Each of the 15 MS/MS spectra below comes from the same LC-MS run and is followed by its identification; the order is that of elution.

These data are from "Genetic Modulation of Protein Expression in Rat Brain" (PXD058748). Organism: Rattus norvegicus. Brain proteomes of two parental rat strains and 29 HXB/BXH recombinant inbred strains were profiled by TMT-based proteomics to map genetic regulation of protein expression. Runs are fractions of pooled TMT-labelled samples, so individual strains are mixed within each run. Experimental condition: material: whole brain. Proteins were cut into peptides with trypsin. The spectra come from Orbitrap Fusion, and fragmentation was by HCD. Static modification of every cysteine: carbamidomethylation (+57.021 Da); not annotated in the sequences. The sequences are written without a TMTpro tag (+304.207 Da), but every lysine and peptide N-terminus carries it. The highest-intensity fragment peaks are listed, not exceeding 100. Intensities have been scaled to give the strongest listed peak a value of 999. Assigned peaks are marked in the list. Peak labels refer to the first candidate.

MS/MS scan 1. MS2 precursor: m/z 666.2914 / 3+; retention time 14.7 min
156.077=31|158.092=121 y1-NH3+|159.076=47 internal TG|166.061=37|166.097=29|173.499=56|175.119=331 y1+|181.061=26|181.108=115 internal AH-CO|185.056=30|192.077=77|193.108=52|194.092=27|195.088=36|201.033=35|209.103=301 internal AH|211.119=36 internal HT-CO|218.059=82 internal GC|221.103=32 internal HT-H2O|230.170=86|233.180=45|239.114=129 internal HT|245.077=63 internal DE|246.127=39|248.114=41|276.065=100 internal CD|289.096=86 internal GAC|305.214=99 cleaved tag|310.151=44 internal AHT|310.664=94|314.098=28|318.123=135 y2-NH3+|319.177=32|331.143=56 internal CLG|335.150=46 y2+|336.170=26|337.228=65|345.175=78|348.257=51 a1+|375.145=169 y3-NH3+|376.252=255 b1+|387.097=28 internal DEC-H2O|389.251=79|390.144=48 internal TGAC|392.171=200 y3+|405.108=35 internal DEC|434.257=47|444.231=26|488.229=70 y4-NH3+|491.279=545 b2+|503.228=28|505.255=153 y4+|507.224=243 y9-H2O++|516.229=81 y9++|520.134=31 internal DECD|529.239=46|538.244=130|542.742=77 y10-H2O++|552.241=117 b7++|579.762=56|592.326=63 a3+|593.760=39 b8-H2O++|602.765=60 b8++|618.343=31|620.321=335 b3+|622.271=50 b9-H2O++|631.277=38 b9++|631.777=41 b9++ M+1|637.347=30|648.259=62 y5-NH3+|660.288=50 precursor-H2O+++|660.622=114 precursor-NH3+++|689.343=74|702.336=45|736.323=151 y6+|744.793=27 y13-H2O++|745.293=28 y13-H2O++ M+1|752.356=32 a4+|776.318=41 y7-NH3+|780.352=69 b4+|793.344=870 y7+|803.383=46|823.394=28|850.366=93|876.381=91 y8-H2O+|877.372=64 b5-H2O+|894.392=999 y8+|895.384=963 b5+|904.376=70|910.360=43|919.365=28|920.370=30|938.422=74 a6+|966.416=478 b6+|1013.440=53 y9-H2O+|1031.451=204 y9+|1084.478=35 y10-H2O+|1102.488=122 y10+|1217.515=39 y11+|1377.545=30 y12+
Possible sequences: {"ADECDAHTGACLGCR": "very high, 99%"}
Bond coverage: 13 of 14
Neutral mass: 1995.852 Da
Residues whose order the peaks leave open: A10-C11

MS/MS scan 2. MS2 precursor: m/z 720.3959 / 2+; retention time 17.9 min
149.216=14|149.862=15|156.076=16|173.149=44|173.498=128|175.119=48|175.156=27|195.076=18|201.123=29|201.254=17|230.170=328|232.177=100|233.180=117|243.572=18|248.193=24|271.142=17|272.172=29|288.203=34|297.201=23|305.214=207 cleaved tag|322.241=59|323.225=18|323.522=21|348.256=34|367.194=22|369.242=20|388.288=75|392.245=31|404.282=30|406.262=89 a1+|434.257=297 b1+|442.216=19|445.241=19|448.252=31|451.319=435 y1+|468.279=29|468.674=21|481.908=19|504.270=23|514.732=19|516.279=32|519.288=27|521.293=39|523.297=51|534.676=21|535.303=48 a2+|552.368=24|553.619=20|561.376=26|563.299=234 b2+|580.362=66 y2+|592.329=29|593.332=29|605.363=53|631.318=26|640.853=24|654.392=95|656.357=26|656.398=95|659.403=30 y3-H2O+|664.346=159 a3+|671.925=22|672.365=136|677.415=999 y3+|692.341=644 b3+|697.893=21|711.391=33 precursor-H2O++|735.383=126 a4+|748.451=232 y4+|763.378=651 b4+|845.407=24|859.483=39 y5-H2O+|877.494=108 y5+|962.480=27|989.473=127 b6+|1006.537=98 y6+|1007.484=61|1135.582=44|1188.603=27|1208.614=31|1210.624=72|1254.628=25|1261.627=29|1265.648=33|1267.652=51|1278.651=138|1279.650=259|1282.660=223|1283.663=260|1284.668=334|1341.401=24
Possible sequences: {"EEEAPEK": "very high, 99%"}
Bond coverage: 6 of 6
Neutral mass: 1438.777 Da
Residues whose order the peaks leave open: none

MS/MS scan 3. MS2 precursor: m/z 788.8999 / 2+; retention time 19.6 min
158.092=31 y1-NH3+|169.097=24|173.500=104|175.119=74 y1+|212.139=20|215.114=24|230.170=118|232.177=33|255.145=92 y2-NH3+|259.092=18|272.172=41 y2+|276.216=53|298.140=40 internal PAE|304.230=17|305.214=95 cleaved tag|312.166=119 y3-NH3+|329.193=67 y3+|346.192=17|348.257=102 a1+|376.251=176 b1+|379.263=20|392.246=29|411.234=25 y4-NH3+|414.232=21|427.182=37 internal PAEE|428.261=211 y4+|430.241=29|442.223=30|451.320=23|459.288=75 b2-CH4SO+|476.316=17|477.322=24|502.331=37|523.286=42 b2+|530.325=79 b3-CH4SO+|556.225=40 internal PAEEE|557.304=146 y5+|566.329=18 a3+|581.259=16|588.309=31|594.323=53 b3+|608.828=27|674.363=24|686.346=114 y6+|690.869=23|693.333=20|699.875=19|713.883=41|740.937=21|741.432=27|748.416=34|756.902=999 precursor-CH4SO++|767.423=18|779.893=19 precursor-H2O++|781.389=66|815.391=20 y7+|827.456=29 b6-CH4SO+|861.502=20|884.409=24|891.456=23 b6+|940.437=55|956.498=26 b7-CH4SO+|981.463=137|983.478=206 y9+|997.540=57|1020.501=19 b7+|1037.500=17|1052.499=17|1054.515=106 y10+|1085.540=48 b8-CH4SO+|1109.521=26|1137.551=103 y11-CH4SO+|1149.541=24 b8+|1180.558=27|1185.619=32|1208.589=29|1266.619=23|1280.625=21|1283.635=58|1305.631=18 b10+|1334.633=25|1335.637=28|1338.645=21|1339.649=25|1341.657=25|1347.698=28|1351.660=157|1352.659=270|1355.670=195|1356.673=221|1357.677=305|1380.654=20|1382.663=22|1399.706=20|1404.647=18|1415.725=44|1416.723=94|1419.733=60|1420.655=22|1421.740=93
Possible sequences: {"AM[Oxidation]APAEEEVGPR": "very high, 99%"}
Bond coverage: 10 of 11
Neutral mass: 1575.785 Da
Residues whose order the peaks leave open: P4-A5

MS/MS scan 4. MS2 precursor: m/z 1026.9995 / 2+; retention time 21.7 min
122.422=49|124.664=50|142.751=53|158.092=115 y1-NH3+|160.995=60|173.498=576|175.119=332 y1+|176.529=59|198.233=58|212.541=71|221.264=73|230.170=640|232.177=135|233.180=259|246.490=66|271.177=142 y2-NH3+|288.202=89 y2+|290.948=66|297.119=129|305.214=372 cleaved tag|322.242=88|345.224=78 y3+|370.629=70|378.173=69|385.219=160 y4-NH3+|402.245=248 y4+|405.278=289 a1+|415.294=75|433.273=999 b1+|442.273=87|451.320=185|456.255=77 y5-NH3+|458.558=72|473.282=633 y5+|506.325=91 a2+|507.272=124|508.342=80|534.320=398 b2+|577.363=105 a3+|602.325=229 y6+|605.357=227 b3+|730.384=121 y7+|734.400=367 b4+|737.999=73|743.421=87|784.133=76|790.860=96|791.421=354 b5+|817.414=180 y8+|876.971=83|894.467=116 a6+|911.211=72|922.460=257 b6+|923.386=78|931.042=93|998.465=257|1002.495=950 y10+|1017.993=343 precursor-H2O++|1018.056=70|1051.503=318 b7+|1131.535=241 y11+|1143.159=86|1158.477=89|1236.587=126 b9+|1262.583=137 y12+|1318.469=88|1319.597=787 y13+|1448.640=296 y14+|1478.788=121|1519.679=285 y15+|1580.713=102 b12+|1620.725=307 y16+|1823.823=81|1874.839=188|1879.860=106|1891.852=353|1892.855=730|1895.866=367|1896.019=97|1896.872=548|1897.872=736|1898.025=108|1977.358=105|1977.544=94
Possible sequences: {"QTAEGMEGQSQEAGGLR": "very high, 99%"}
Bond coverage: 15 of 16
Neutral mass: 2051.984 Da
Residues whose order the peaks leave open: G8-Q9

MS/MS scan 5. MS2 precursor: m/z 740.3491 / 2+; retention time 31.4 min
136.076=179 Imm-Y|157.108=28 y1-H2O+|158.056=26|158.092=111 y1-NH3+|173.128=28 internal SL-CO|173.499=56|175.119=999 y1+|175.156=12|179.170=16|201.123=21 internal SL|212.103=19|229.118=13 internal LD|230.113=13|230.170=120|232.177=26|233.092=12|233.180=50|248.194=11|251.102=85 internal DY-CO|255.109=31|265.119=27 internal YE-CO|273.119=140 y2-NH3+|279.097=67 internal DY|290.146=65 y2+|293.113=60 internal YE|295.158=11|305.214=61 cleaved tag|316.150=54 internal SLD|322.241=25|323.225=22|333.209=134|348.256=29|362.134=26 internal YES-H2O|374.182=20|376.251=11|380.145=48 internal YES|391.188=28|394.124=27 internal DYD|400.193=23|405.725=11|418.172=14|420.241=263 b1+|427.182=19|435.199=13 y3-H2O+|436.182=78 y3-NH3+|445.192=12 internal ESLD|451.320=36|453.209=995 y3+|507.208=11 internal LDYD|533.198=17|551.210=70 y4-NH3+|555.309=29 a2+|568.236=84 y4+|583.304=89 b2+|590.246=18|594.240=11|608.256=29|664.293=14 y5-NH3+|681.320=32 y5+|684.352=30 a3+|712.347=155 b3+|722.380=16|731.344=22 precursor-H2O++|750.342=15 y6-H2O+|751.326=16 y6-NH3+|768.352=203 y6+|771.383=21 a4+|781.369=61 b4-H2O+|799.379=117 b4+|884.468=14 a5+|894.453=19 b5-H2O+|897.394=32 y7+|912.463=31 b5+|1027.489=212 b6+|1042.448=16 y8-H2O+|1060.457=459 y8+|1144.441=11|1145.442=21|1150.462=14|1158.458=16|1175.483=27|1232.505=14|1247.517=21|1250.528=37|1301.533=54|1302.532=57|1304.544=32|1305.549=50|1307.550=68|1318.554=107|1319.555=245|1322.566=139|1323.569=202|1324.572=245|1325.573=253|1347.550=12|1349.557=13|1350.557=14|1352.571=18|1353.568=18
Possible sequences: {"DYESLDYDR": "very high, 99%"}
Bond coverage: 8 of 8
Neutral mass: 1478.684 Da
Residues whose order the peaks leave open: none

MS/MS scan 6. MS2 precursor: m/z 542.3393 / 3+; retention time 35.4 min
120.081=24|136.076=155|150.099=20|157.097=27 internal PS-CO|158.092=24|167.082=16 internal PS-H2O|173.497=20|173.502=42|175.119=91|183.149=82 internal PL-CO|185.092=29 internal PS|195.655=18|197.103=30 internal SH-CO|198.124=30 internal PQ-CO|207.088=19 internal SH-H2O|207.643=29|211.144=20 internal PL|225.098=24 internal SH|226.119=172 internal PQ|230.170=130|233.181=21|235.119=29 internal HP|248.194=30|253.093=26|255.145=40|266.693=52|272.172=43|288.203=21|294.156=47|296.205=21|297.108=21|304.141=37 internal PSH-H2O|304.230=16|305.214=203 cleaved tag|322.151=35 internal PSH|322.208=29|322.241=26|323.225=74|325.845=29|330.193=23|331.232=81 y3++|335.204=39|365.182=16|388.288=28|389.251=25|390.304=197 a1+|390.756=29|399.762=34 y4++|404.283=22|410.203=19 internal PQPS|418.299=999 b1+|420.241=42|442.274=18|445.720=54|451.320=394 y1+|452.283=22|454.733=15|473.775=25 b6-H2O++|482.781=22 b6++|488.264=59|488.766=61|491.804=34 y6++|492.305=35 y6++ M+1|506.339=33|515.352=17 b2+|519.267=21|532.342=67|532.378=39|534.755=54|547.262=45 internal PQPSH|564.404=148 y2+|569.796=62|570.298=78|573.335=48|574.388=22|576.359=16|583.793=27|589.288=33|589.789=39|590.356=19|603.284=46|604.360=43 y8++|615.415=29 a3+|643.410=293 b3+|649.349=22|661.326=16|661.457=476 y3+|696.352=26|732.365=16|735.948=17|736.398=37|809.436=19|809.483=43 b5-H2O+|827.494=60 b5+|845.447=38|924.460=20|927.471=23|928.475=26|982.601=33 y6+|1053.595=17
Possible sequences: {"IPQPSHPLK": "very high, 99%"}
Bond coverage: 7 of 8
Neutral mass: 1623.996 Da
Residues whose order the peaks leave open: P4-S5

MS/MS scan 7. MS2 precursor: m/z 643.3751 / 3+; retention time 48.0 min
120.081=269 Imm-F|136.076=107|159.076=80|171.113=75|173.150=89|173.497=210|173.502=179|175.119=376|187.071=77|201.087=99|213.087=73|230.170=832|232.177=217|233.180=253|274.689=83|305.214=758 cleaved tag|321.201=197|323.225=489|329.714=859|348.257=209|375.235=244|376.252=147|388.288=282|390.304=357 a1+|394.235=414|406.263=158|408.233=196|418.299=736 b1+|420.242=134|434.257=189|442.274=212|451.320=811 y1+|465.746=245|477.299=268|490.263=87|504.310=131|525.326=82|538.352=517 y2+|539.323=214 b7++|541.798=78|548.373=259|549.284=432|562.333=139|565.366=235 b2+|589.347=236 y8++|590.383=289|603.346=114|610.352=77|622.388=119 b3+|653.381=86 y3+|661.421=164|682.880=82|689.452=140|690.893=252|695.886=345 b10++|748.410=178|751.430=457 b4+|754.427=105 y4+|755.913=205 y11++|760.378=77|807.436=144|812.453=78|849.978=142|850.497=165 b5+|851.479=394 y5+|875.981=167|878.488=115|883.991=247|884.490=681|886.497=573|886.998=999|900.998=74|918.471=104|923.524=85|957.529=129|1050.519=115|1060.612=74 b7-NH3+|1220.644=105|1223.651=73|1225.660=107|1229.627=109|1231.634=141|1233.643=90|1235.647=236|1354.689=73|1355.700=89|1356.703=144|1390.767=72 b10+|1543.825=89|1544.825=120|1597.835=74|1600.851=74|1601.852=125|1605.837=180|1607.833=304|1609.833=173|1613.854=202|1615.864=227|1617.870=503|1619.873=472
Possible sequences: {"IFGEVARPTDSK": "very high, 99%"}
Bond coverage: 10 of 11
Neutral mass: 1927.103 Da
Residues whose order the peaks leave open: A6-R7

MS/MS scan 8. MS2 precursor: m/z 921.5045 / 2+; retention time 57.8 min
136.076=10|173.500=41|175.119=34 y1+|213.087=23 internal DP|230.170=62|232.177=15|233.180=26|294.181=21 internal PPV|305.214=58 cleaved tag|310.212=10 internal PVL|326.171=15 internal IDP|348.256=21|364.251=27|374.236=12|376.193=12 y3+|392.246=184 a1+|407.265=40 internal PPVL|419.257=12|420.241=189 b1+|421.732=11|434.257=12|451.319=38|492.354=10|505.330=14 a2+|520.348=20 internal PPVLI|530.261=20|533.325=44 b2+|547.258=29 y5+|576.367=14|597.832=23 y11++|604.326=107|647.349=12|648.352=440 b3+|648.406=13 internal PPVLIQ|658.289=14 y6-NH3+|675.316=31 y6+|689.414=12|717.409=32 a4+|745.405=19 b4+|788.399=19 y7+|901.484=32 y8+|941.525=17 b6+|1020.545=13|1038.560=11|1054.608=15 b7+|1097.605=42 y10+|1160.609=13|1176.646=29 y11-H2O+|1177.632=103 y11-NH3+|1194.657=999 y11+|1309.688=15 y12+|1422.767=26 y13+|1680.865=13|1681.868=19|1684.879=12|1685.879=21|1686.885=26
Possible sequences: {"DIDPPVLIQGNSNR": "very high, 99%"}
Bond coverage: 10 of 13
Neutral mass: 1840.994 Da
Residues whose order the peaks leave open: P5-V6, G10-N11, S12-N13

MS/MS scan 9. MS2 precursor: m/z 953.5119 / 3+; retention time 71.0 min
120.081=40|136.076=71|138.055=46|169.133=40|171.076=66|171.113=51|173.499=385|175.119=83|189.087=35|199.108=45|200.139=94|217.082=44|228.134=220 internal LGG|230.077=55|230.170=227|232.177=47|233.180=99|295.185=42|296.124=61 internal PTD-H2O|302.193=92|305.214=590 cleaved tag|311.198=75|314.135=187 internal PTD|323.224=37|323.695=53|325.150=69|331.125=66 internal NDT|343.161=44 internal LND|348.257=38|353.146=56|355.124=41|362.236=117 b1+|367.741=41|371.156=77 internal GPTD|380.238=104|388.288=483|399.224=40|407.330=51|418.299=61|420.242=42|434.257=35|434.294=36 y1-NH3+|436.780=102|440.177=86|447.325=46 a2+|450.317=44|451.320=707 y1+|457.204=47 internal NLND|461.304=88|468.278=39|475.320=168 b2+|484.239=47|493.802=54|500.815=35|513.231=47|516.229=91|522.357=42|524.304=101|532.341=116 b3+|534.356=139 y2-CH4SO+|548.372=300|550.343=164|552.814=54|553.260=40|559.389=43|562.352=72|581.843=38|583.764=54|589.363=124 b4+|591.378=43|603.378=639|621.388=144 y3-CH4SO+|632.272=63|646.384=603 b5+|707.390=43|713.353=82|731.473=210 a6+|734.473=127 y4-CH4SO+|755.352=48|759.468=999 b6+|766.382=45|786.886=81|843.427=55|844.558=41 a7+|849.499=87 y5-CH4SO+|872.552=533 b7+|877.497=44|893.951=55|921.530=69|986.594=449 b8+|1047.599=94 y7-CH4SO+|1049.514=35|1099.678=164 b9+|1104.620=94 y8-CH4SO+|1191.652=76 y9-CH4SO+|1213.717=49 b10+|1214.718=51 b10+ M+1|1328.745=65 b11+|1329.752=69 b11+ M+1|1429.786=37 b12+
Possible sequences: {"GLGGGLLNLNDTSSSGPTDLSM[Oxidation]K": "high, 90%"}
Bond coverage: 13 of 22
Neutral mass: 2857.514 Da
Residues whose order the peaks leave open: S13-M22

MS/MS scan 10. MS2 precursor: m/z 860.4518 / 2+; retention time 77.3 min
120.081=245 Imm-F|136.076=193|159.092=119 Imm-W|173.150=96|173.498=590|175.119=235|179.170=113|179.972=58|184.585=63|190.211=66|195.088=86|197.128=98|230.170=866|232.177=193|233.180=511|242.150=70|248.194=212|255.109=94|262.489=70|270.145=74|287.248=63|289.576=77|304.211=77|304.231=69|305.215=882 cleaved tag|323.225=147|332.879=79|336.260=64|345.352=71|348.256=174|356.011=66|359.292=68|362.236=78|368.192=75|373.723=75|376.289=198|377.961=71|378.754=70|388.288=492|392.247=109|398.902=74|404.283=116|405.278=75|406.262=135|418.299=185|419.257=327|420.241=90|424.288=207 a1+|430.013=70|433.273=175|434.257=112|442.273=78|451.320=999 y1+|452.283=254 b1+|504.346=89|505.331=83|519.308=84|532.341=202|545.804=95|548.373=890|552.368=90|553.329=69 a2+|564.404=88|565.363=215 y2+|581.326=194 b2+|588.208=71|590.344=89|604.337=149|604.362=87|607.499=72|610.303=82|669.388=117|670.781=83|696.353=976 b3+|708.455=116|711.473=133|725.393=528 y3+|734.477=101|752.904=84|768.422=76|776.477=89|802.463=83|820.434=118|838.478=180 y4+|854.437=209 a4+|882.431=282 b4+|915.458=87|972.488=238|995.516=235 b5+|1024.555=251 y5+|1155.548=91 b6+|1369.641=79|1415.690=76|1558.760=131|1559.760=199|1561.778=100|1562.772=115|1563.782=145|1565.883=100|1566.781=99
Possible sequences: {"FEDWLCNK": "very high, 99%"}
Bond coverage: 7 of 7
Neutral mass: 1718.889 Da
Residues whose order the peaks leave open: none

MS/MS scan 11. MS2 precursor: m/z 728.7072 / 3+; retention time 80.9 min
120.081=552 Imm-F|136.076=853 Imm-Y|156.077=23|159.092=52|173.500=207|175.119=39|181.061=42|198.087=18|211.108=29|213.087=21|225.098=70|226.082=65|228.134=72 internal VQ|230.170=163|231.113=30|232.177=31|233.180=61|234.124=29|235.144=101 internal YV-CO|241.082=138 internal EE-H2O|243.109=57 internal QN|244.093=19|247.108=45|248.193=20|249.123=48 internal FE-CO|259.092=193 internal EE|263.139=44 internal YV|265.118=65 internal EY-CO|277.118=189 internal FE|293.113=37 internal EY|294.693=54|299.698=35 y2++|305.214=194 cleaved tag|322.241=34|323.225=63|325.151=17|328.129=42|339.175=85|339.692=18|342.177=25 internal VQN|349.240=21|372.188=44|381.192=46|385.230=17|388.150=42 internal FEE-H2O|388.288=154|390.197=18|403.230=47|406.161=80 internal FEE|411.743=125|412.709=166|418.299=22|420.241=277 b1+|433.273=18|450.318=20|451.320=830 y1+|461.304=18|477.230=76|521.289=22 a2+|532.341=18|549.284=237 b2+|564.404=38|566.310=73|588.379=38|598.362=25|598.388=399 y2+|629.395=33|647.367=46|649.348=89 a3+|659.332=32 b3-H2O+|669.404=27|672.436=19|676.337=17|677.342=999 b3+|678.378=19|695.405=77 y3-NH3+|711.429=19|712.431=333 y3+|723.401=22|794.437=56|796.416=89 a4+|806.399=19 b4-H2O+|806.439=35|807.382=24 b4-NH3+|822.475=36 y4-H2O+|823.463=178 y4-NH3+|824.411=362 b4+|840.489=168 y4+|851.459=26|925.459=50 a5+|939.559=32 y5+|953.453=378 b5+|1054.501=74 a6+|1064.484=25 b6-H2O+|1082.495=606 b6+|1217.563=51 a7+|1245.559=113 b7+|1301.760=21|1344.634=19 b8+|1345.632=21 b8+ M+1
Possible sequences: {"DEQFEEYVQNFK": "very high, 99%"}
Bond coverage: 11 of 11
Neutral mass: 2183.100 Da
Residues whose order the peaks leave open: none

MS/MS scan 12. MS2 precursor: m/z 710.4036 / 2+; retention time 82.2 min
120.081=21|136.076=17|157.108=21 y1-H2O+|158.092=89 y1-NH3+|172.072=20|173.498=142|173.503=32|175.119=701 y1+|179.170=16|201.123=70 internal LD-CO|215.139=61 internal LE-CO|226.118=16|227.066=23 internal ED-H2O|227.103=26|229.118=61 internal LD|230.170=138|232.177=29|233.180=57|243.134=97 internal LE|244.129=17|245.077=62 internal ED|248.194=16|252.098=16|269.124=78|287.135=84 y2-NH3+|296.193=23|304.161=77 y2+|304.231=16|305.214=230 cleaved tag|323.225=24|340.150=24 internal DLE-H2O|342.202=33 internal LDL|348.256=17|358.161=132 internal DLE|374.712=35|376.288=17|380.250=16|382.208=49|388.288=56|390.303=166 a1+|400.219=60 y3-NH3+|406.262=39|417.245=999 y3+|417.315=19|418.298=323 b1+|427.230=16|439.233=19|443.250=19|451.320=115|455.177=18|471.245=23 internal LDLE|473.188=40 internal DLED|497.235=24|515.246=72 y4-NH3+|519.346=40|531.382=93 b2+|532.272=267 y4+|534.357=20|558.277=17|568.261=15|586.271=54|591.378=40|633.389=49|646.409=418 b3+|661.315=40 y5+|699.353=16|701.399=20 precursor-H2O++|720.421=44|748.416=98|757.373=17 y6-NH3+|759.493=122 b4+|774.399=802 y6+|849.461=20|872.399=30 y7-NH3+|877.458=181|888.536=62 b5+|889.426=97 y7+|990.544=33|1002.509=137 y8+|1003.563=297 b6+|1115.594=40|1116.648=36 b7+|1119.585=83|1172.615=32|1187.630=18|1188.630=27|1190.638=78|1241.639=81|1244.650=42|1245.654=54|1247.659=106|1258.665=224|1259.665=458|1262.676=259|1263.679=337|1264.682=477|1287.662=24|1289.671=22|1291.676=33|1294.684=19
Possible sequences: {"ILDLEDLER": "very high, 99%"}
Bond coverage: 8 of 8
Neutral mass: 1418.793 Da
Residues whose order the peaks leave open: none

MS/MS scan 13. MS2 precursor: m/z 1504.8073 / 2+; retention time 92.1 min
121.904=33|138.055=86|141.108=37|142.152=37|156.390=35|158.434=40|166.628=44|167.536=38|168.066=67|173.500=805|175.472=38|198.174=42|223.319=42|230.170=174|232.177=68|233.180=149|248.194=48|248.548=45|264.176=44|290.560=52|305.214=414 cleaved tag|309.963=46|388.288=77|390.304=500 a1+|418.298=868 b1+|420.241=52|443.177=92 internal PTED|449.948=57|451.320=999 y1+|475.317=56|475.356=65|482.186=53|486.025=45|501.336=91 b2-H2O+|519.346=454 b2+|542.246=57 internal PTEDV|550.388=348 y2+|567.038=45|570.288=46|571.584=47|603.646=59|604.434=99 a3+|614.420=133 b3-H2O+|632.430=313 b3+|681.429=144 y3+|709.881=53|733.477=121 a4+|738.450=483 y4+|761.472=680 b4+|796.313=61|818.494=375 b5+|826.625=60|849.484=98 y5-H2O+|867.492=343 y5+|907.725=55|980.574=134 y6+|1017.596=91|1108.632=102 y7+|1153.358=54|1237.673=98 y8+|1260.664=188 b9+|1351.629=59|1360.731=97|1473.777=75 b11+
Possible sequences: {"ITLEGPTEDVNVAQEQIEGMVK": "very high, 99%"}
Bond coverage: 15 of 21
Neutral mass: 3007.600 Da
Residues whose order the peaks leave open: P6-D9, V10-N11, V12-Q14

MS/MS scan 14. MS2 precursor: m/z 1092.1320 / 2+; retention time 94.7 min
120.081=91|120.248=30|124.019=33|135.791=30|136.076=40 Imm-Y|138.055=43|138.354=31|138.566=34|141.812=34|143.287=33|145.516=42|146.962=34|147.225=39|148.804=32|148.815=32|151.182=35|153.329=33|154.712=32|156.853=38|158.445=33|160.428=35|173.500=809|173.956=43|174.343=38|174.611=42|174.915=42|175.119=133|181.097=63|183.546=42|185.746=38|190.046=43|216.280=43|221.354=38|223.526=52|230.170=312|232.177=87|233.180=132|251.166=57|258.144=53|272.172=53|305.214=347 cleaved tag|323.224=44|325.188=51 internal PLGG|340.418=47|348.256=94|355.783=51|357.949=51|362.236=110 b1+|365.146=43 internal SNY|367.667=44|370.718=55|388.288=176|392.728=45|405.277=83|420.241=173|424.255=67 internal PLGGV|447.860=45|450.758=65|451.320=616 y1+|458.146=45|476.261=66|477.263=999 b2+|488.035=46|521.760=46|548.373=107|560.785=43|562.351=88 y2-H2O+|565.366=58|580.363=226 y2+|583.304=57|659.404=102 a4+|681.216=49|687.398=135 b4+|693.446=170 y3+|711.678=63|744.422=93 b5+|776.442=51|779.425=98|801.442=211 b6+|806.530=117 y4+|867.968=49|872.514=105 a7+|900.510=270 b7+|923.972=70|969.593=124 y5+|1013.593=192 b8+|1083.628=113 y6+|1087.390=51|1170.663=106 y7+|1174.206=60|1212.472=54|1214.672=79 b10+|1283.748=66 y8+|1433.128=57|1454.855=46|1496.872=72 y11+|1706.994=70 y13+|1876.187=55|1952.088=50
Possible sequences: {"GDPLGGVISNYLLEK": "very high, 99%"}
Bond coverage: 13 of 14
Neutral mass: 2182.249 Da
Residues whose order the peaks leave open: P3-L4

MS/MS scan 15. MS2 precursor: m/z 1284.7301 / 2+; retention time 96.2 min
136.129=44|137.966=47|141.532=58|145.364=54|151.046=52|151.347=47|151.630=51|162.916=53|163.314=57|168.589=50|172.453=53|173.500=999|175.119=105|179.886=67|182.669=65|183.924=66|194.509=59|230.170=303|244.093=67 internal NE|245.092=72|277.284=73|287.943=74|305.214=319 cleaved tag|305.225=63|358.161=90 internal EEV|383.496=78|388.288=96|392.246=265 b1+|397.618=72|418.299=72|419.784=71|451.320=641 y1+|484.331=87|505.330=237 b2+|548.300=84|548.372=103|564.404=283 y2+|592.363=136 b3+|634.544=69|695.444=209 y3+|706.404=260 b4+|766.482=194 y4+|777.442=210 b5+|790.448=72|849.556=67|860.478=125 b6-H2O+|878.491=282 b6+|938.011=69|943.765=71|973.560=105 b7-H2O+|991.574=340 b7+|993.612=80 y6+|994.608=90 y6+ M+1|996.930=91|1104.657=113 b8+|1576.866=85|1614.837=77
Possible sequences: {"SLSNATIINEEVLNAMLK": "very high, 99%"}
Bond coverage: 13 of 17
Neutral mass: 2567.446 Da
Residues whose order the peaks leave open: N9-V12, L13-N14